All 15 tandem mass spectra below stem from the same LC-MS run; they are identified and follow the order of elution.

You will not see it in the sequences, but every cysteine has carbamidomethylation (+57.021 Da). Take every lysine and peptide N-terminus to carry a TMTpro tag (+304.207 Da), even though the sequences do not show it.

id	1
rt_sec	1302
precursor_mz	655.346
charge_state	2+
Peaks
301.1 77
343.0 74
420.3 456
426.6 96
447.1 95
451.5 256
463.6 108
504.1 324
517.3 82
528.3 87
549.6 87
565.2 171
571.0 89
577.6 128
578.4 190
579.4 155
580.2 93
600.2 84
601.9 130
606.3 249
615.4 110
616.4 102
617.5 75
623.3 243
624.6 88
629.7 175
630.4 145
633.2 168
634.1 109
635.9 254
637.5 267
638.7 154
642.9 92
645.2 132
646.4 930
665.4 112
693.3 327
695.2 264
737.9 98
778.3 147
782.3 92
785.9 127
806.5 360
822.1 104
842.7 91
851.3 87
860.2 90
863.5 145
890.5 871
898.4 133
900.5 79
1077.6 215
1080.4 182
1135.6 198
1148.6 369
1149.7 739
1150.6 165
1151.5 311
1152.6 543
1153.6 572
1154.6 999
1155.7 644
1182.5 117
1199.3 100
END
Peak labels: 447.1 is y4, 504.1 is y5 +G, 890.5 is y8 +CLI, 420.3 is b1 +D, 693.3 is b3 +CL, 806.5 is b4 +I, 863.5 is b5 +G, 1135.6 is b8 +SGQ, 665.4 is a3, 646.4 is prec-H2O^2+
Call: DCLIGSGQR
Confidence: very high, 99%
Formula: C47[13C]7H93N15[15N]2O18S | Calculated monoisotopic mass: 1308.6781 Da | Matched intensity: 27% | Cleavages seen: 5 of 8 | Protein: Translation initiation factor eIF2B subunit gamma (EIF2B3, Q9NR50) | Measured neutral mass: 1308.677 Da | Order not fixed by the main ion series: C2-L3, S6-Q8

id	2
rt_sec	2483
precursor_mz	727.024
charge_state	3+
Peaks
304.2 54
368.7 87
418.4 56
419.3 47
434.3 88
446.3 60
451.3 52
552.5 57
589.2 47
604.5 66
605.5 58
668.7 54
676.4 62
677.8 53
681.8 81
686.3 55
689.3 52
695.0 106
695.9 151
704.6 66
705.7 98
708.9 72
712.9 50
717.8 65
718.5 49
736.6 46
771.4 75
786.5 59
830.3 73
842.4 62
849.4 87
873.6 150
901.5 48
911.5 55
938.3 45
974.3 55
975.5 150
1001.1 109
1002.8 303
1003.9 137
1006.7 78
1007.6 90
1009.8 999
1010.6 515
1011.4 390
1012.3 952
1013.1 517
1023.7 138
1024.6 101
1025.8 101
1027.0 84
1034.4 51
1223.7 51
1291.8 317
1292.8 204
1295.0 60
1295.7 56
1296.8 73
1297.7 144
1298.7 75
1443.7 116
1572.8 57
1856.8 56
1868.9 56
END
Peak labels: 304.2 is y2^2+ +KR, 736.6 is y3 +E, 368.7 is y3^2+, 786.5 is y9^2+, 830.3 is y10^2+ +S, 873.6 is y11^2+ +S, 434.3 is b1 +E, 771.4 is b4 +SSY, 842.4 is b5 +A, 1443.7 is b9, 1572.8 is b10 +E, 718.5 is y3-H2O, 695.9 is y8-H2O^2+, 1002.8 is b11^2+ or b6
Call: ESSYACYYDEKR
Confidence: high, 90%
Formula: C83[13C]14H145N19[15N]4O31S | Calculated monoisotopic mass: 2178.0549 Da | Matched intensity: 16% | Cleavages seen: 7 of 11 | Protein: Legumain (LGMN, Q99538) | Measured neutral mass: 2178.050 Da | Order not fixed by the main ion series: C6-D9, K11-R12

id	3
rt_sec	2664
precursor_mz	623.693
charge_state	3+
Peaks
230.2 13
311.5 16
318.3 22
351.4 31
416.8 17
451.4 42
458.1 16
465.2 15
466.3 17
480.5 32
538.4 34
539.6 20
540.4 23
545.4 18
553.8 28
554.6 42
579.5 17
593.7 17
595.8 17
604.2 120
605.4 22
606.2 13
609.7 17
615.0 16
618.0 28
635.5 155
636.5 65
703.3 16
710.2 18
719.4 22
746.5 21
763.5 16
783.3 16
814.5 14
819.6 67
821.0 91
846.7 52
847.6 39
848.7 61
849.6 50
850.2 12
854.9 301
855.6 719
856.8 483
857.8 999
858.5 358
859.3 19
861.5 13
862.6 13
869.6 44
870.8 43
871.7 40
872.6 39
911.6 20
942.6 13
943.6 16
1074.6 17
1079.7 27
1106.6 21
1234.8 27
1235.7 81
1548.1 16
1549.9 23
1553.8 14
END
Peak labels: 451.4 is y1 +K, 538.4 is y2 +S, 635.5 is y3 +P, 318.3 is y3^2+, 480.5 is b5^2+, 1106.6 is b6 +F, 553.8 is b6^2+, 1234.8 is b7 +Q, 746.5 is y4-NH3, 604.2 is b2-NH3, 605.4 is b2-NH3 iso1, 636.5 is y3 iso1
Call: CRPLQFQPSK
Confidence: high, 90%
Formula: C71[13C]14H139N19[15N]4O21S | Calculated monoisotopic mass: 1868.0588 Da | Matched intensity: 13% | Cleavages seen: 5 of 9 | Protein: Arginyl-tRNA--protein transferase 1 (ATE1, O95260) | Measured neutral mass: 1868.057 Da | Order not fixed by the main ion series: C1-Q5

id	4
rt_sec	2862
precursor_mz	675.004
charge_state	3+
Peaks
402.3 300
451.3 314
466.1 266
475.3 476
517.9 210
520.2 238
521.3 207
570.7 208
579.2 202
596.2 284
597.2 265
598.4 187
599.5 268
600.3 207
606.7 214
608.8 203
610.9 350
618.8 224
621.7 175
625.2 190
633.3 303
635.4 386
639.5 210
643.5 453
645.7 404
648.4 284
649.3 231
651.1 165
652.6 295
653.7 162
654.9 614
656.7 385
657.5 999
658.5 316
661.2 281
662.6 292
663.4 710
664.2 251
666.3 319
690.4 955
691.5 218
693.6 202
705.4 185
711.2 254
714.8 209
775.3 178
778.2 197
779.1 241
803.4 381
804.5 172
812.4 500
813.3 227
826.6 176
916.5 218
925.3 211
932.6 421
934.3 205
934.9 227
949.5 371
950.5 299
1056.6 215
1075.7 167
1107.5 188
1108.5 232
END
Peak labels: 596.2 is y4, 711.2 is y5 +D, 812.4 is y6 +T, 949.5 is y7 +H, 475.3 is y7^2+, 1107.5 is y9 +SA, 610.9 is y10^2+ +L, 690.4 is b3 +QQE, 803.4 is b4 +L, 916.5 is b5 +L, 656.7 is b9^2+, 579.2 is y4-NH3, 1056.6 is b7-H2O, 705.4 is b10-H2O^2+, 691.5 is b3 iso1, 804.5 is b4 iso1, 813.3 is y6 iso1
Call: QQELLSAHTDFCNR
Confidence: very high, 99%
Formula: C79[13C]7H136N24[15N]2O28S | Calculated monoisotopic mass: 2021.9914 Da | Matched intensity: 30% | Cleavages seen: 7 of 13 | Protein: E3 ubiquitin-protein ligase ZNF598 (ZNF598, Q86UK7) | Measured neutral mass: 2021.990 Da | Order not fixed by the main ion series: Q1-E3, S6-A7, F11-R14

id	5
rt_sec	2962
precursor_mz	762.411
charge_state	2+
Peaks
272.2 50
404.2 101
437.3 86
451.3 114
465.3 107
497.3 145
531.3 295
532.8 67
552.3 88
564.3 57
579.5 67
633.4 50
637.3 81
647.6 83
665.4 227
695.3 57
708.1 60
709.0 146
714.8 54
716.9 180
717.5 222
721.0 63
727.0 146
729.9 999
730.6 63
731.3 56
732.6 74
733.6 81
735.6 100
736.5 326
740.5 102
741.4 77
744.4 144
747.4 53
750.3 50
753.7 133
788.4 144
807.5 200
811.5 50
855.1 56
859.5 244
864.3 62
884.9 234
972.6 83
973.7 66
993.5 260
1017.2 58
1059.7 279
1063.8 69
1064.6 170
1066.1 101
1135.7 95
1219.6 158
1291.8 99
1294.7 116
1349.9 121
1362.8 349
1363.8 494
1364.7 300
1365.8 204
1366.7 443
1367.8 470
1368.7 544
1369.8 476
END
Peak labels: 531.3 is y5, 717.5 is y7 +GE, 788.4 is y8 +A, 859.5 is y9 +A, 972.6 is y10 +L, 1059.7 is y11 +S, 465.3 is b1 +C, 552.3 is b2 +S, 665.4 is b3 +L, 736.5 is b4 +A, 807.5 is b5 +A, 993.5 is b7 +GE, 1064.6 is b8 +A, 1135.7 is b9 +A, 437.3 is a1, 637.3 is a3, 753.7 is prec-H2O^2+, 973.7 is y10 iso1
Call: CSLAAGEAALTR
Confidence: very high, 99%
Formula: C57[13C]7H111N17[15N]2O21S | Calculated monoisotopic mass: 1522.8098 Da | Matched intensity: 29% | Cleavages seen: 8 of 11 | Protein: Cytoplasmic dynein 2 intermediate chain 2 (DYNC2I2, Q96EX3) | Measured neutral mass: 1522.807 Da | Order not fixed by the main ion series: G6-E7, L10-R12

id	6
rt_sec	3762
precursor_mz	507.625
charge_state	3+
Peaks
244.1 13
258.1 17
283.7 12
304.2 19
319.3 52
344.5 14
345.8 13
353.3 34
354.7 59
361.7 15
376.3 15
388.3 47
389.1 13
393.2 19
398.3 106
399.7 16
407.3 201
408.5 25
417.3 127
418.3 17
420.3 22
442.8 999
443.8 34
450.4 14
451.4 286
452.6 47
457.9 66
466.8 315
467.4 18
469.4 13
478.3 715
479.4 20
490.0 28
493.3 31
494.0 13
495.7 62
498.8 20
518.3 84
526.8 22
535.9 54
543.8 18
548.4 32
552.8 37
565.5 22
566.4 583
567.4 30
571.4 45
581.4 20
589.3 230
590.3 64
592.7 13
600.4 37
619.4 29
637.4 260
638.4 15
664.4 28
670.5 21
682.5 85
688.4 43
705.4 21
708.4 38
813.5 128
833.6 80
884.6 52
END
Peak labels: 417.3 is y3 +LER, 518.3 is y4 +T, 589.3 is y5 +A, 688.4 is y6 +V, 705.4 is b4, 833.6 is b5 +Q, 552.8 is b8^2+ +VAT, 571.4 is y5-H2O, 418.3 is y3 iso1
Call: ATLDQVATLER
Confidence: high, 90%
Competing matches: IYTMAADK, very low, 5%
The evidence is split between these peptides.
Formula: C59[13C]7H114N16[15N]2O22 | Calculated monoisotopic mass: 1519.8531 Da | Matched intensity: 12% | Cleavages seen: 5 of 10 | Protein: Rootletin (CROCC, Q5TZA2) | Measured neutral mass: 1519.853 Da | Order not fixed by the main ion series: A1-D4, L9-R11

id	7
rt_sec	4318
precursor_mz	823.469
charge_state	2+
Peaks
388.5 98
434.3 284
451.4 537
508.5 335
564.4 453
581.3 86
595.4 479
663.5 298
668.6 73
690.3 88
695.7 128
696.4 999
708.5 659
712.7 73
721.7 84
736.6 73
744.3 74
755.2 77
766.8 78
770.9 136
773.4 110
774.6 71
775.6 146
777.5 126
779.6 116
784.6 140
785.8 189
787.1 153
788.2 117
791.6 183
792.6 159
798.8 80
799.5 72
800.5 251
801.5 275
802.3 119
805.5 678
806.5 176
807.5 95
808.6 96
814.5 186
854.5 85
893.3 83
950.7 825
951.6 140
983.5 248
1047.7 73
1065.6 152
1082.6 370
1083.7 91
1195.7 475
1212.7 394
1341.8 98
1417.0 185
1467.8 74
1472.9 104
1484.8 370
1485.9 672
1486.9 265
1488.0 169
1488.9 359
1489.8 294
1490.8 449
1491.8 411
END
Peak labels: 451.4 is y1 +K, 564.4 is y2 +L, 663.5 is y3 +V, 792.6 is y4 +E, 950.7 is y6 +GT, 1065.6 is y7 +D, 1212.7 is y8 +F, 434.3 is b1 +E, 581.3 is b2 +F, 696.4 is b3 +D, 854.5 is b5 +GT, 983.5 is b6 +E, 1082.6 is b7 +V, 1195.7 is b8 +L, 775.6 is y4-NH3, 1047.7 is y7-H2O, 814.5 is prec-H2O^2+, 951.6 is y6 iso1, 1083.7 is b7 iso1
Call: EFDGTEVLK
Confidence: very high, 99%
Formula: C62[13C]14H122N12[15N]4O23 | Calculated monoisotopic mass: 1644.9220 Da | Matched intensity: 40% | Cleavages seen: 7 of 8 | Protein: Intraflagellar transport protein 81 homolog (IFT81, Q8WYA0) | Measured neutral mass: 1644.923 Da | Order not fixed by the main ion series: G4-T5

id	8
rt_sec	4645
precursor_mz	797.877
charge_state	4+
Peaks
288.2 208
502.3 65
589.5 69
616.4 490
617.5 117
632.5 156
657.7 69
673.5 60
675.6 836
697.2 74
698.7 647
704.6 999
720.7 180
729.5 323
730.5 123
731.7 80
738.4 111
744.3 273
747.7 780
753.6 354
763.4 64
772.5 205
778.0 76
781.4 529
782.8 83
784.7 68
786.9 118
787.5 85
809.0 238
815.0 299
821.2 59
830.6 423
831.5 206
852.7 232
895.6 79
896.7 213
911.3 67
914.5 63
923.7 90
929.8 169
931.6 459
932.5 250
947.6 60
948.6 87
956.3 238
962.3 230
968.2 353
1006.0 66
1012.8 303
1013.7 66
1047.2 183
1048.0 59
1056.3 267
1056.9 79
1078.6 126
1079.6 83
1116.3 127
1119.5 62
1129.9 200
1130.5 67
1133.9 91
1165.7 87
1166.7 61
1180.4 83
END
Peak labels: 288.2 is y2 +IR, 502.3 is y4 +VD, 616.4 is y5 +N, 729.5 is y6 +L, 830.6 is y7 +T, 931.6 is y8 +T, 1078.6 is y9 +F, 1165.7 is y10 +S, 1133.9 is y18^2+, 763.4 is b4, 632.5 is b12^3+, 1012.8 is b13^2+ +E, 675.6 is b13^3+, 1056.3 is b14^2+ +S, 704.6 is b14^3+, 1129.9 is b15^2+ +F, 753.6 is b15^3+, 1180.4 is b16^2+ +T, 896.7 is b19^3+ +TLN, 968.2 is b21^3+ +VD, 914.5 is y8-NH3, 1047.2 is b14-H2O^2+, 895.6 is a5, 617.5 is y5 iso1, 730.5 is y6 iso1, 831.5 is y7 iso1, 932.5 is y8 iso1, 1079.6 is y9 iso1, 1166.7 is y10 iso1
Call: ICQGCPHRYECEESFTTLNVDIR
Confidence: very high, 99%
Formula: C128[13C]7H211N37[15N]2O44S3 | Calculated monoisotopic mass: 3187.4810 Da | Matched intensity: 56% | Cleavages seen: 11 of 22 | Measured neutral mass: 3187.479 Da | Order not fixed by the main ion series: I1-G4, P6-E12, V20-D21, I22-R23

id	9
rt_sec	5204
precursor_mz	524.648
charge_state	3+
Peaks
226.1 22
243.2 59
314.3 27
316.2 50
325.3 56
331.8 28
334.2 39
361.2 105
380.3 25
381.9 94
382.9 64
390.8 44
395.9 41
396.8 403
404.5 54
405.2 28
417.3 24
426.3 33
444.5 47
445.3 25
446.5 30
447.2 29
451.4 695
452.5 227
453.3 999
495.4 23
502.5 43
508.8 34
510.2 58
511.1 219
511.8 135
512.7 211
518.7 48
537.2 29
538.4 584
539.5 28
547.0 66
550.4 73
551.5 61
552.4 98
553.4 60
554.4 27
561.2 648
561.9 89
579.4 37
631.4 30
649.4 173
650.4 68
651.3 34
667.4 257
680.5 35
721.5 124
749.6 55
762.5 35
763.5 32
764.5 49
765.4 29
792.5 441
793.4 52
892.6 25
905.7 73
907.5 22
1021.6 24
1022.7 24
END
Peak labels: 451.4 is y1 +K, 538.4 is y2 +S, 667.4 is y3 +E, 390.8 is y4^2+ +L, 426.3 is y5^2+ +A, 721.5 is b4, 361.2 is b4^2+, 792.5 is b5 +A, 396.8 is b5^2+, 453.3 is b6^2+ +L, 561.2 is b8^2+ +ES, 649.4 is y3-H2O, 381.9 is y4-H2O^2+, 552.4 is b8-H2O^2+, 452.5 is y1 iso1, 539.5 is y2 iso1, 793.4 is b5 iso1
Call: MTIAALESK
Confidence: very high, 99%
Formula: C57[13C]14H124N12[15N]4O20S | Calculated monoisotopic mass: 1570.9250 Da | Matched intensity: 68% | Cleavages seen: 5 of 8 | Protein: Myosin-14 (MYH14, Q7Z406) | Measured neutral mass: 1570.922 Da | Order not fixed by the main ion series: M1-A4

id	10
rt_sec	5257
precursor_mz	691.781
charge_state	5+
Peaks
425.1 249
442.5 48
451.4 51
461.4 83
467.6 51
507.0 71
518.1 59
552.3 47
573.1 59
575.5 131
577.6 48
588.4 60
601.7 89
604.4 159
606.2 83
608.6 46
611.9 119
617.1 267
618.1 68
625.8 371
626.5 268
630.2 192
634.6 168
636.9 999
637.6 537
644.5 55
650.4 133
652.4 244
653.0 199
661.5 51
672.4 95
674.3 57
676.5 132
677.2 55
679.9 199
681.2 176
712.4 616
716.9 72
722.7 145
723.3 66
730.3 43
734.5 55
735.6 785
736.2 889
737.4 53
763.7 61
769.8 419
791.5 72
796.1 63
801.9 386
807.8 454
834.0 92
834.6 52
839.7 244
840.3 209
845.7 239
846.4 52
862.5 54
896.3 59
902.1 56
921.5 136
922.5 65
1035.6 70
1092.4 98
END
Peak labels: 451.4 is y1 +K, 636.9 is y5^2+, 712.4 is y10^3+, 736.2 is y11^3+ +A, 769.8 is y12^3+ +T, 807.8 is y13^3+ +N, 845.7 is y14^3+ +N, 604.4 is b3 +LGE, 735.6 is b4 +M, 921.5 is b5 +W, 1035.6 is b6 +N, 661.5 is b9^2+ +NTA, 1092.4 is b14^2+, 652.4 is b9-H2O^2+, 922.5 is b5 iso1
Call: LGEMWNNTAADDKQPYEKK
Confidence: very high, 99%
Formula: C129[13C]28H248N30[15N]8O45S | Calculated monoisotopic mass: 3453.8709 Da | Matched intensity: 47% | Cleavages seen: 9 of 18 | Protein: High mobility group protein B1 (HMGB1, P09429) | Measured neutral mass: 3453.869 Da | Order not fixed by the main ion series: L1-E3, A10-Q14, P15-K18

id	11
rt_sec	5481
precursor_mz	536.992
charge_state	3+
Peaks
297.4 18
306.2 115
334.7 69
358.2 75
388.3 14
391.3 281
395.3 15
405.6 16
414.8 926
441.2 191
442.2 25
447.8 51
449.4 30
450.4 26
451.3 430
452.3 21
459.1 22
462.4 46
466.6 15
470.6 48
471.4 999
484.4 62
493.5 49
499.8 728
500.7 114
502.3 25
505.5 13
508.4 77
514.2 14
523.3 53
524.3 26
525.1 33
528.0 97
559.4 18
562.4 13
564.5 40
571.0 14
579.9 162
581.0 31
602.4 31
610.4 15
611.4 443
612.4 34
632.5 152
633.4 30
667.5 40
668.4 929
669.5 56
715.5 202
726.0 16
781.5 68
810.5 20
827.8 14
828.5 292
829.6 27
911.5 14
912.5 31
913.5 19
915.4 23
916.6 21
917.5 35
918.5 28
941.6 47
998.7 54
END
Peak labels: 451.3 is y1 +K, 611.4 is y2 +C, 306.2 is y2^2+, 668.4 is y3 +G, 334.7 is y3^2+, 781.5 is y4 +L, 391.3 is y4^2+, 447.8 is y5^2+ +L, 602.4 is b3 +APE, 715.5 is b4 +I, 358.2 is b4^2+, 828.5 is b5 +L, 414.8 is b5^2+, 941.6 is b6 +L, 471.4 is b6^2+, 998.7 is b7 +G, 499.8 is b7^2+, 579.9 is b8^2+ +C, 462.4 is b6-H2O^2+, 452.3 is y1 iso1, 612.4 is y2 iso1, 669.5 is y3 iso1, 829.6 is b5 iso1
Call: APEILLGCK
Confidence: very high, 99%
Formula: C60[13C]14H127N13[15N]4O19S | Calculated monoisotopic mass: 1607.9566 Da | Matched intensity: 80% | Cleavages seen: 6 of 8 | Protein: Cyclin-dependent kinase 2 (CDK2, P24941) | Measured neutral mass: 1607.954 Da | Order not fixed by the main ion series: A1-E3

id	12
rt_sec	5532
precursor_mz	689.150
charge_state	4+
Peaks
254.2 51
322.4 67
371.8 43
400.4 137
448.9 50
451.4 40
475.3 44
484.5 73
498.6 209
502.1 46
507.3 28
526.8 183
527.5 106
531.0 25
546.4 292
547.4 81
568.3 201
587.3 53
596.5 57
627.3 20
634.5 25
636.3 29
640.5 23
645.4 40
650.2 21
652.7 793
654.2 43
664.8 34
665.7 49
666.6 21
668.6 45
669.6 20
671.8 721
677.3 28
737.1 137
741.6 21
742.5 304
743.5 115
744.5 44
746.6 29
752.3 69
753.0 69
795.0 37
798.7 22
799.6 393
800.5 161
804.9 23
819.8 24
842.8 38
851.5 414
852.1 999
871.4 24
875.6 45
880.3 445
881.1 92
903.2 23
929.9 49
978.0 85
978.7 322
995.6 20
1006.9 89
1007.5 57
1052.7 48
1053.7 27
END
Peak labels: 851.5 is y16^2+, 568.3 is y16^3+, 880.3 is y17^2+ +G, 978.0 is y19^2+ +PV, 652.7 is y19^3+, 1006.9 is y20^2+ +G, 671.8 is y20^3+, 737.1 is y22^3+ +PV, 475.3 is b2 +VA, 546.4 is b3 +A, 742.5 is b5 +PV, 799.6 is b6 +G, 400.4 is b6^2+, 995.6 is b8 +PV, 1052.7 is b9 +G, 526.8 is b9^2+, 547.4 is b3 iso1, 743.5 is b5 iso1, 800.5 is b6 iso1, 1053.7 is b9 iso1
Call: VAAPVGPVGPTPTVLPM(ox)GAPVPRPR
Confidence: high, 90%
Formula: C119[13C]7H210N32[15N]2O32S | Calculated monoisotopic mass: 2752.5747 Da | Matched intensity: 59% | Cleavages seen: 6 of 24 | Protein: Splicing factor 3B subunit 2 (SF3B2, Q13435) | Measured neutral mass: 2752.571 Da | Order not fixed by the main ion series: V1-A2, P4-V5, P7-V8, P10-R25

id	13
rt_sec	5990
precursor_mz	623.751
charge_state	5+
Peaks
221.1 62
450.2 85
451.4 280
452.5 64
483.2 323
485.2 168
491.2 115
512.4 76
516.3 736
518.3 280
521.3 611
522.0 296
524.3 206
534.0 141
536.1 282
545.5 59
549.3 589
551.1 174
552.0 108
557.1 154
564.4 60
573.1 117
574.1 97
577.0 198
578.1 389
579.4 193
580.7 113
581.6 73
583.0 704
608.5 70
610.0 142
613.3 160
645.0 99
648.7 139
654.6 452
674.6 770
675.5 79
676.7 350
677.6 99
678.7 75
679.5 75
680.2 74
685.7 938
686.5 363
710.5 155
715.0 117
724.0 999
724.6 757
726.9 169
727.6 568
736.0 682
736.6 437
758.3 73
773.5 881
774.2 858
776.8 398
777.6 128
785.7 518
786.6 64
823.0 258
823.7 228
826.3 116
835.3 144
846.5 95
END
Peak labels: 451.4 is y1 +K, 579.4 is y2 +Q, 521.3 is y6^2+, 736.0 is y10^2+, 785.7 is y11^2+ +V, 524.3 is y11^3+, 835.3 is y12^2+ +V, 610.0 is b8^2+, 674.6 is b9^2+ +E, 724.0 is b10^2+ +V, 773.5 is b11^2+ +V, 823.0 is b12^2+ +V, 452.5 is y1 iso1
Call: RIEESAIDEVVVTNTIPHEVQK
Confidence: very high, 99%
Formula: C124[13C]14H230N32[15N]4O44 | Calculated monoisotopic mass: 3113.7218 Da | Matched intensity: 31% | Cleavages seen: 8 of 21 | Protein: Phosphoribosyl pyrophosphate synthase-associated protein 2 (PRPSAP2, O60256) | Measured neutral mass: 3113.719 Da | Order not fixed by the main ion series: R1-D8, T13-I16, P17-V20

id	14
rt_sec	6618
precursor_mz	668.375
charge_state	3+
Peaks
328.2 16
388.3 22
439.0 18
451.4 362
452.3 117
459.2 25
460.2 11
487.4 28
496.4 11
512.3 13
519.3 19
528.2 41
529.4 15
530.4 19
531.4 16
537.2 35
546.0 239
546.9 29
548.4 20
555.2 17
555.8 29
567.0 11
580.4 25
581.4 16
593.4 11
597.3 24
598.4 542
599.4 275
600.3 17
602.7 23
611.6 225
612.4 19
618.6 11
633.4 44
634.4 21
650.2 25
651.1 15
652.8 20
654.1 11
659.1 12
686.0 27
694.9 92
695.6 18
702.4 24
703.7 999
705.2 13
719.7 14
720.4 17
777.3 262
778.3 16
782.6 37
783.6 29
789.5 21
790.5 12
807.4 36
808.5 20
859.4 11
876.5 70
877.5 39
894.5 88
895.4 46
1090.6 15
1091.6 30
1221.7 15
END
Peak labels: 451.4 is y1 +K, 598.4 is y2 +F, 782.6 is y4 +LA, 555.8 is y7^2+ +PVM, 686.0 is y10^2+ +SSS, 633.4 is b3 +DVN, 807.4 is b5 +SS, 894.5 is b6 +S, 1090.6 is b8 +PV, 546.0 is b8^2+, 611.6 is b9^2+ +M, 703.7 is b11^2+ +LA, 777.3 is b12^2+ +F, 580.4 is y2-H2O, 702.4 is b4-H2O, 789.5 is b5-H2O, 876.5 is b6-H2O, 487.4 is b7-H2O^2+, 452.3 is y1 iso1, 599.4 is y2 iso1, 634.4 is b3 iso1, 790.5 is b5-H2O iso1, 808.5 is b5 iso1, 895.4 is b6 iso1
Call: DVNSSSPVMLAFK
Confidence: very high, 99%
Formula: C77[13C]14H149N17[15N]4O26S | Calculated monoisotopic mass: 2002.1054 Da | Matched intensity: 81% | Cleavages seen: 7 of 12 | Protein: Translin-associated protein X (TSNAX, Q99598) | Measured neutral mass: 2002.103 Da | Order not fixed by the main ion series: D1-N3, P7-V8, L10-A11

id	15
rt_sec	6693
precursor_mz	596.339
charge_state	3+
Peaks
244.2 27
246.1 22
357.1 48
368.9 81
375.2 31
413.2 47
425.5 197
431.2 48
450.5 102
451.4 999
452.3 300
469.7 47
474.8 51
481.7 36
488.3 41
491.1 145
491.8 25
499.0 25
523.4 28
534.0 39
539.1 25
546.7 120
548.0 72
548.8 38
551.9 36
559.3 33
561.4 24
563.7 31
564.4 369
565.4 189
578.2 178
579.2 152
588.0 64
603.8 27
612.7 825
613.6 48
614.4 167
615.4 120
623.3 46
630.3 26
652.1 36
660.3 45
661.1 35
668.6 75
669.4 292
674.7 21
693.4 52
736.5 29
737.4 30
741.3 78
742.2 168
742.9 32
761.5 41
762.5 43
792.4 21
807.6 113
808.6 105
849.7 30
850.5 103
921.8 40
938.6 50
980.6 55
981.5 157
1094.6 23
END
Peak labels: 451.4 is y1 +K, 564.4 is y2 +L, 693.4 is y3 +E, 807.6 is y4 +N, 938.6 is y5 +M, 736.5 is b4, 368.9 is b4^2+, 849.7 is b5 +L, 425.5 is b5^2+, 980.6 is b6 +M, 491.1 is b6^2+, 1094.6 is b7 +N, 548.0 is b7^2+, 612.7 is b8^2+ +E, 452.3 is y1 iso1
Call: LGM(ox)NLMNELK
Confidence: very high, 99%
Formula: C65[13C]14H137N15[15N]4O22S2 | Calculated monoisotopic mass: 1785.9978 Da | Matched intensity: 51% | Cleavages seen: 6 of 9 | Protein: Tumor protein D53 (TPD52L1, Q16890) | Measured neutral mass: 1785.995 Da | Order not fixed by the main ion series: L1-N4

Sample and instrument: Species sampled: Homo sapiens. Proteome integral solubility alteration (PISA) thermal stability assays were used to find proteins whose thermostability changes with calcium, across human cell lysate, yeast lysate and mouse mitochondria. In these runs, HEK293T lysates treated with EGTA, calcium, magnesium or calcium plus magnesium were heated over a 42-62 °C gradient, and the soluble fractions were TMTpro-multiplexed and fractionated. The sample: strain: HEK293T; material: cell lysate, soluble fraction after heating; treatment: thermal gradient 42-62 °C (PISA); fraction: 2. Digestion protease: trypsin. Spectra were acquired by CID fragmentation; the instrument was Orbitrap Eclipse. Fragment m/z values are accurate only to about 0.5.